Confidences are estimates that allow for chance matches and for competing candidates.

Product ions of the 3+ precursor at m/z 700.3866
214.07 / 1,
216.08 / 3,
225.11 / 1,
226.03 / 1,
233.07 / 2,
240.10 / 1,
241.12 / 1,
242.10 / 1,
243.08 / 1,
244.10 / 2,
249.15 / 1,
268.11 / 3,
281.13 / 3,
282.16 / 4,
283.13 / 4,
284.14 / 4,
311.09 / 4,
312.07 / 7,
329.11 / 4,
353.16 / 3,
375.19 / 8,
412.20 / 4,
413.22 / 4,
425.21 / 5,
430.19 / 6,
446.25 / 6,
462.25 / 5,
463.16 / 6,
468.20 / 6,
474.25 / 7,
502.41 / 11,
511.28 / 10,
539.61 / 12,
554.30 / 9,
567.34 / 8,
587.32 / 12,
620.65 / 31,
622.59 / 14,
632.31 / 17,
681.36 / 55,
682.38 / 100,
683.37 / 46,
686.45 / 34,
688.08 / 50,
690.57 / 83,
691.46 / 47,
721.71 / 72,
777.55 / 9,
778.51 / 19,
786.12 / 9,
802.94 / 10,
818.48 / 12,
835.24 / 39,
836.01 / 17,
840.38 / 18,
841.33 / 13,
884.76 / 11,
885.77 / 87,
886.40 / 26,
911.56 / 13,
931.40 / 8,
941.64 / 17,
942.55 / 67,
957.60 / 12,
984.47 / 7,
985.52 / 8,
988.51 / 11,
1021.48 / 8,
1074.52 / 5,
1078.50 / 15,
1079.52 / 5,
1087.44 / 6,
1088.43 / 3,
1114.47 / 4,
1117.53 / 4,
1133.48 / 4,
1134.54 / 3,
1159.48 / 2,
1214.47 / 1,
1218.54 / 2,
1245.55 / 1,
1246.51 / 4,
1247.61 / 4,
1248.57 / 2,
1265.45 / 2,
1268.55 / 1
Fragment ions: 462.25: y4; 682.38: y6; 1078.50: y10; 539.61: y10^2; 620.65: y11^2; 686.45: y12^2; 721.71: y13^2; 778.51: y14^2; 835.24: y15^2; 885.77: y16^2; 942.55: y17^2; 216.08: b2; 329.11: b3; 430.19: b4; 1021.48: b9; 511.28: b9^2; 911.56: b17^2; 311.09: b3-H2O; 312.07: b3-NH3; 412.20: b4-H2O; 502.41: b9-H2O^2; 683.37: y6 13C; 1079.52: y10 13C
Best candidate: NTLTNIAMR[Label:13C(6)]PGLEGYALPR[Label:13C(6)]
Confidence in the match: 0.99
Next best: none in contention
Modifications: a heavy SILAC label on R9 and a heavy SILAC label on R19 | Chemical formula: C79[13C]12H151N27O27S | Theoretical neutral mass: 2098.1396 Da | Error: -0.8 ppm | Explained intensity: 50% | Bond coverage: 11 of 18 | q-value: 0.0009 | Protein match: DNA replication licensing factor MCM5 (MCM5, P33992) | Residues the ladder does not order: N1-T2, P10-E13, G14-Y15, A16-L17, P18-R19

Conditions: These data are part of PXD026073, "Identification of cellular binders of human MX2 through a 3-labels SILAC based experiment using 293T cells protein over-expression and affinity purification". Biological source: Homo sapiens. Sample conditions: strain: 293T; material: cell lysate; extract: streptavidin affinity purification. Digested with trypsin. Note that the instrument was LTQ Orbitrap Velos. Fragment masses are of low resolution, good to about 0.5 m/z.